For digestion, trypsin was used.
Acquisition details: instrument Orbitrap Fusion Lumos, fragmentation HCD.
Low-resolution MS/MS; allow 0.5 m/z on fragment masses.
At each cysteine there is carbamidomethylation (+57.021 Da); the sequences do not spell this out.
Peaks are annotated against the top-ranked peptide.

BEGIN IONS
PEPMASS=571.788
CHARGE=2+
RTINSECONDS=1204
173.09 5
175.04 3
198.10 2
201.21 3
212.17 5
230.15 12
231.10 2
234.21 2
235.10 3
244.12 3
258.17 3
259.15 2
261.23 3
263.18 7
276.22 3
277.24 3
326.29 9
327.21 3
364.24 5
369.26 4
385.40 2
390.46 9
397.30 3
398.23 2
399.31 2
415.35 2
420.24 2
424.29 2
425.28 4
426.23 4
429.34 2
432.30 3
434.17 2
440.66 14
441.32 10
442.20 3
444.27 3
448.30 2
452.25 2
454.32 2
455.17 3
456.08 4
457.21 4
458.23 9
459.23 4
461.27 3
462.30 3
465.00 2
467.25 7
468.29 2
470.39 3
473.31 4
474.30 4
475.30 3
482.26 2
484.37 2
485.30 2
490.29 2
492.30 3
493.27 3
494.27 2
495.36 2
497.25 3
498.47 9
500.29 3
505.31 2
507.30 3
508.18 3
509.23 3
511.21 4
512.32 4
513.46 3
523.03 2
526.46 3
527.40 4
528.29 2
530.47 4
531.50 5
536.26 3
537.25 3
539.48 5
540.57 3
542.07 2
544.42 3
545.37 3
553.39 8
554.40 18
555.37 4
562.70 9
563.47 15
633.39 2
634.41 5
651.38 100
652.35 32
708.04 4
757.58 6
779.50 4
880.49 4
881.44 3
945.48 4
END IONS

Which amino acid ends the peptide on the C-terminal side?
Arginine, symbol R.

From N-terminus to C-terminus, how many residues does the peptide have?
Length: 10 residues.

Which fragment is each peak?
369.26 is y3, 497.25 is y4, 554.40 is y5, 651.38 is y6, 326.29 is y6²⁺, 779.50 is y7, 390.46 is y7²⁺, 880.49 is y8, 440.66 is y8²⁺, 498.47 is y9²⁺, 263.18 is b2, 364.24 is b3, 492.30 is b4, 634.41 is y6-NH3, 562.70 is precursor-H2O²⁺, 555.37 is y5+i, 652.35 is y6+i

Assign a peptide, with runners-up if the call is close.
FDTKPGQHGR (very high, 99%)

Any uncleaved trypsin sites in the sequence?
No site was missed.